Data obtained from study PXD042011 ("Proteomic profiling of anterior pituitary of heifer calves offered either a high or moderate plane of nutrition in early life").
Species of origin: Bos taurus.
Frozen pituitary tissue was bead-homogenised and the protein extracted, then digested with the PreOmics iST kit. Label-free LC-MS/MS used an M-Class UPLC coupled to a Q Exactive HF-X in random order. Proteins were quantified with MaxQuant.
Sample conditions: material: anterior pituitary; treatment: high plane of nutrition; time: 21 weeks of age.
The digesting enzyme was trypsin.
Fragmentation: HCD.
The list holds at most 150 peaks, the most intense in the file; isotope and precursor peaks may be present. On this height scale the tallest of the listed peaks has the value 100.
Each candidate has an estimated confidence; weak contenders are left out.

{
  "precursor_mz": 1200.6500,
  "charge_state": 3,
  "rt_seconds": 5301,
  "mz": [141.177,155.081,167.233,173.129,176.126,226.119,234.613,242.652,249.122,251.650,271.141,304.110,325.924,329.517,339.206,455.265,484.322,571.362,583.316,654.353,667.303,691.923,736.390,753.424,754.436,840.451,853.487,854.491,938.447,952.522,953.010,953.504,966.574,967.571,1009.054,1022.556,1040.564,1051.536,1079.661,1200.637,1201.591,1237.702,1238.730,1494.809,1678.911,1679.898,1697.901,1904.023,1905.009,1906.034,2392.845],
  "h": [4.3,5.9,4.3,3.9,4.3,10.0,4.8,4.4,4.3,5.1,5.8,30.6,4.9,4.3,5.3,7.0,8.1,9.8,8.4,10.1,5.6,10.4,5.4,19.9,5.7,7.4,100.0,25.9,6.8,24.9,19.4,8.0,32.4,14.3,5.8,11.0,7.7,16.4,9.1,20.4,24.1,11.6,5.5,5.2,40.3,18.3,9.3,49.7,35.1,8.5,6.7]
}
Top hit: AQAALQAVSTVQSGSLALPGAPTNEGTILPGQSPVLR, probable, 90%
Mods: none
Share of listed intensity explained: 61%
Bond coverage: 16 of 36
Residues the ladder does not order: A1-A3, A4-L5, T10-V11, Q12-A17, P19-A21, P22-E25, G26-T27, P30-Q32, P34-R37
Peaks accounted for:
internal PG 155.081
internal PGA 226.119
b3 271.141
b5 455.265
y4 484.322
y5 571.362
b6 583.316
b7 654.353
b8-NH3 736.390
b8 753.424
b9 840.451
y8 853.487
y8 13C 854.491
y19^2+ 952.522
y9 966.574
y9 13C 967.571
y20^2+ 1009.054
b11-H2O 1022.556
b11 1040.564
y10 1079.661
y12 1237.702
b16-H2O 1494.809
y16 1678.911
y19 1904.023